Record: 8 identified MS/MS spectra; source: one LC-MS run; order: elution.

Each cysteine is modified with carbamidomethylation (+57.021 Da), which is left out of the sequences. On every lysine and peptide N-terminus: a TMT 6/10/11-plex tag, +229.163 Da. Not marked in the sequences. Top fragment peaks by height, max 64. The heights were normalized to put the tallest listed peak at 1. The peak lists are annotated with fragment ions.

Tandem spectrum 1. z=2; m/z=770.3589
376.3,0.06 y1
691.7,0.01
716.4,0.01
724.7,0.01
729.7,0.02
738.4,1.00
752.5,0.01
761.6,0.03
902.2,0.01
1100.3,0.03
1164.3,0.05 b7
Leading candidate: CTM[Oxidation]HCNDK (very likely)
Calculated monoisotopic mass: 1538.7045 Da
Matched intensity: 9%
Protein: Protein FAM136A (Fam136a, Q9CR98)
Protein's organism: Mus musculus

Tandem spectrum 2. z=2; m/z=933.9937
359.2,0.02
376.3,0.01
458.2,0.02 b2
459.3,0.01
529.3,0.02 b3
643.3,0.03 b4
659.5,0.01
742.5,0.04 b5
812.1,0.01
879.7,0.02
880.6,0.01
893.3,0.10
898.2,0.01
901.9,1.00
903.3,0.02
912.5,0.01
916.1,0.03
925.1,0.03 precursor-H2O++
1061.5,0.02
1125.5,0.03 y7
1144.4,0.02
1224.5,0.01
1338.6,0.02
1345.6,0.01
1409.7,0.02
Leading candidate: EVANVCNQSLM[Oxidation]K (very likely)
Calculated monoisotopic mass: 1865.9745 Da
Matched intensity: 11%
Protein: Protein VAC14 homolog (Vac14, Q80WQ2)
Protein's organism: Mus musculus

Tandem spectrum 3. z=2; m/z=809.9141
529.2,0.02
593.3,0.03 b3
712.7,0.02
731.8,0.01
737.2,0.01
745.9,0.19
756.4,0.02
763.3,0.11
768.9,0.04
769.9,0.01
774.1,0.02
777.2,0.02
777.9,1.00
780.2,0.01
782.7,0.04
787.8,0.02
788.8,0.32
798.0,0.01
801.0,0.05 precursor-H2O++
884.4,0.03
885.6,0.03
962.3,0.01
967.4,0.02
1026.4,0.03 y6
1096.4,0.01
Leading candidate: TM[Oxidation]DIFNEM[Oxidation]K (very likely)
Calculated monoisotopic mass: 1617.8148 Da
Matched intensity: 5%
Protein: Reticulon-4 (Rtn4, Q99P72)
Protein's organism: Mus musculus

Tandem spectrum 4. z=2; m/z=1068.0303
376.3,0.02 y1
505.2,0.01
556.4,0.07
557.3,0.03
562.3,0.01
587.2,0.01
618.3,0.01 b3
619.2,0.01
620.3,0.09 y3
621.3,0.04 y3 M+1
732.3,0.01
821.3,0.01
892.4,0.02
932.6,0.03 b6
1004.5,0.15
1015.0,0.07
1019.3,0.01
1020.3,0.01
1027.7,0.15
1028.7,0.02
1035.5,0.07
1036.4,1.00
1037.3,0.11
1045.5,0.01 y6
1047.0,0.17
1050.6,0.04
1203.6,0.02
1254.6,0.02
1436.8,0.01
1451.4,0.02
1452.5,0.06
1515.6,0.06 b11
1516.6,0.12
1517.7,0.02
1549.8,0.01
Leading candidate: QFLNAESAYM[Oxidation]DPM[Oxidation]K (very likely)
Calculated monoisotopic mass: 2134.0481 Da
Matched intensity: 11%
Protein: Protein bassoon (Bsn, O88737)
Protein's organism: Mus musculus

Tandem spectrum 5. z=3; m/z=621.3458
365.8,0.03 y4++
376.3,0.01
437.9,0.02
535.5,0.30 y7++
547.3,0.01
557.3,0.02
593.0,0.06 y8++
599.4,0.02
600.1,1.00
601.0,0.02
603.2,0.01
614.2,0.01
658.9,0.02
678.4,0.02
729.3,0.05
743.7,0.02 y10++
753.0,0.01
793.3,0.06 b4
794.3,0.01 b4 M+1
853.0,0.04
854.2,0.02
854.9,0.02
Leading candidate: M[Oxidation]WDDLPEVVRK (very likely)
Calculated monoisotopic mass: 1861.0174 Da
Matched intensity: 27%
Protein: D-beta-hydroxybutyrate dehydrogenase, mitochondrial (Bdh1, Q80XN0)
Protein's organism: Mus musculus

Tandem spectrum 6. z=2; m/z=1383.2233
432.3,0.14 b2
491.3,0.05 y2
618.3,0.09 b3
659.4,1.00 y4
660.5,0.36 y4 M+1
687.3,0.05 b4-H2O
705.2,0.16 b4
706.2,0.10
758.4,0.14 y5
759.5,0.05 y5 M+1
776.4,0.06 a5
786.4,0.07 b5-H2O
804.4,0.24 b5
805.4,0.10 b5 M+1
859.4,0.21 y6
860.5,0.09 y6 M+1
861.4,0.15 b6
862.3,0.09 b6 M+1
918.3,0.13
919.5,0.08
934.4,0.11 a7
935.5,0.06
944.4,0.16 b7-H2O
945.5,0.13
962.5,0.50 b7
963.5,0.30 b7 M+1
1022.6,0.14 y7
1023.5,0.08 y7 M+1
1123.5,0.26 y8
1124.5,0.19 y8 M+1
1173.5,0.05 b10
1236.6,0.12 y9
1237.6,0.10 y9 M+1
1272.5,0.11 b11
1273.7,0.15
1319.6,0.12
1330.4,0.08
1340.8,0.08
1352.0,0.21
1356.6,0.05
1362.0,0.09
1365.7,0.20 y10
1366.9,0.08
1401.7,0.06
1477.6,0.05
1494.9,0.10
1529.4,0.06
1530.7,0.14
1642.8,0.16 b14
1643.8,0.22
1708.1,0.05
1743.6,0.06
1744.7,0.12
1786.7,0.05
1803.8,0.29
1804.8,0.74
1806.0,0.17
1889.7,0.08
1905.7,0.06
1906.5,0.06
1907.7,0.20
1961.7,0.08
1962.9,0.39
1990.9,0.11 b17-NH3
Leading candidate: SDWSVGTPGGVQEITYTVPADK (near certain)
Calculated monoisotopic mass: 2764.4325 Da
Matched intensity: 57%
Protein: Far upstream element (FUSE) binding protein 3 (Fubp3, Q3TIX6)
Protein's organism: Mus musculus

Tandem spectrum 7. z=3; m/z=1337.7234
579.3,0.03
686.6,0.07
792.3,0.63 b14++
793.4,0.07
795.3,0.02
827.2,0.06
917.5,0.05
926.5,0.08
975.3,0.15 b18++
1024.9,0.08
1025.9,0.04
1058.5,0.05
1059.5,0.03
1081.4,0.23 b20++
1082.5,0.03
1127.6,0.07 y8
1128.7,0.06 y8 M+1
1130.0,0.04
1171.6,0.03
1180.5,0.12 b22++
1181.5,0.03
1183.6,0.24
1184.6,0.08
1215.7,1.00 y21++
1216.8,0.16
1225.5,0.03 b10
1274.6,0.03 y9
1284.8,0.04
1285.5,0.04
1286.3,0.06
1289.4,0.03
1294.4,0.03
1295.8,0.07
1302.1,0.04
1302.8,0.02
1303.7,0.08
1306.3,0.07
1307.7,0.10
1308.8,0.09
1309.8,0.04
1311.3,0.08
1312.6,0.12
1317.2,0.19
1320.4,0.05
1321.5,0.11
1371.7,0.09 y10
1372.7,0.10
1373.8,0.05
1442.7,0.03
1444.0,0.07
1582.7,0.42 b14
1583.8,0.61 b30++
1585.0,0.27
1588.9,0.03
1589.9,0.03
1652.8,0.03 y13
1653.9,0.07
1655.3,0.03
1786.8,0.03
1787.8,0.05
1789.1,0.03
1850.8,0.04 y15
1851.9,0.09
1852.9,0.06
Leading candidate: EAVRPSAVGEGQGDPPGDVLPTPLAPM[Oxidation]PLAEVELK (very likely)
Calculated monoisotopic mass: 4010.1440 Da
Matched intensity: 51%
Protein: GRIP1-associated protein 1 (Gripap1, Q8VD04)
Protein's organism: Mus musculus

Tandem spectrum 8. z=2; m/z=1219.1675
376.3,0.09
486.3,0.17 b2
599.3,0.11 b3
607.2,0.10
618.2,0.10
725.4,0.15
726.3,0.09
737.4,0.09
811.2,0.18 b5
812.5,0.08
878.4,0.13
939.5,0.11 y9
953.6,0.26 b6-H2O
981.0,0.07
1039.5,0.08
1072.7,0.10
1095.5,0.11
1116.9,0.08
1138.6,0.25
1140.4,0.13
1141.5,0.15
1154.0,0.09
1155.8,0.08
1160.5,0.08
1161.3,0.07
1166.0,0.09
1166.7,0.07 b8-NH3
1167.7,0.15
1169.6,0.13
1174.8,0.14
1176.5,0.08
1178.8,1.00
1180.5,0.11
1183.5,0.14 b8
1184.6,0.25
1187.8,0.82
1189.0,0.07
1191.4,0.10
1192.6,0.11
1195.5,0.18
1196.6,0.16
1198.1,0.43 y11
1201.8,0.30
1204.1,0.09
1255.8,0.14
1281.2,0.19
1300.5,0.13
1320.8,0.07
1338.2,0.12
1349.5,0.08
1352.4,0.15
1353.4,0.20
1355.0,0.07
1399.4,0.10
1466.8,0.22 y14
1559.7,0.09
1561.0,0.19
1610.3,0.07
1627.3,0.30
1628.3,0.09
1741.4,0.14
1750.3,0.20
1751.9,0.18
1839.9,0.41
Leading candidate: QQLPDCIVGEEGLILTPLGR (very likely)
Calculated monoisotopic mass: 2436.3249 Da
Matched intensity: 16%
Protein: Sphingomyelin phosphodiesterase 4 (Smpd4, Q6ZPR5)
Protein's organism: Mus musculus

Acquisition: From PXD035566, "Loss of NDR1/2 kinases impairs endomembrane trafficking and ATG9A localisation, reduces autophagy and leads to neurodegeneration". organism=Mus musculus. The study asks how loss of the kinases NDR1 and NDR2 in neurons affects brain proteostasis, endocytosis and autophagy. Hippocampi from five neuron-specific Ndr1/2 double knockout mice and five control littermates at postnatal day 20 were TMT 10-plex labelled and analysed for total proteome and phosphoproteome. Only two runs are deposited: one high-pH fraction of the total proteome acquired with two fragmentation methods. Experimental condition: strain: C57BL/6J background; material: hippocampus; time: postnatal day 20; extract: total proteome (phospho-enrichment flow-through), high-pH reversed-phase fraction; tmt mix: 5 control and 5 Ndr1/2 double knockout hippocampi; fraction: high-pH fraction 4. Protein digestion was performed with trypsin. Tandem mass spectra were obtained on Orbitrap Eclipse by means of CID fragmentation. Fragment masses are of low resolution, good to about 0.5 m/z.